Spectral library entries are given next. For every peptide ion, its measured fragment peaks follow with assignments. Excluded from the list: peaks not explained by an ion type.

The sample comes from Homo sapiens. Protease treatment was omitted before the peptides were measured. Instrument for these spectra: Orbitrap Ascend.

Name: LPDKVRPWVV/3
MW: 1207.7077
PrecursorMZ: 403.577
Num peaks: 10
118.086 27 y1+
159.092 10 imm. W
183.149 10 a2+
755.455 21 y6+
883.549 15 y7+
964.572 100 a8+
992.569 87 b8+
998.580 33 y8+
1077.611 12 y9-H2O+
1095.631 26 y9+
P(correct): 99%

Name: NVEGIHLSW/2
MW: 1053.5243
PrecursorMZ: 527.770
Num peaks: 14
110.071 8 imm. H
159.092 7 imm. W
186.124 100 a2+
205.097 13 y1+
214.119 15 b2+
292.129 13 y2+
308.172 7 int(GIH)
421.255 9 int(GIHL)
437.215 17 int(EGIH)
542.272 14 y4+
712.378 23 y6+
823.410 32 y7-H2O+
841.421 61 y7+
850.442 8 b8+
P(correct): 99%

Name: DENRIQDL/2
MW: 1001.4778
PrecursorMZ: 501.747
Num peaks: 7
217.082 61 a2+
247.129 42 y2+
515.223 50 b4+
628.308 60 b5+
756.366 100 b6+
758.420 87 y6+
871.393 80 b7+
P(correct): 99%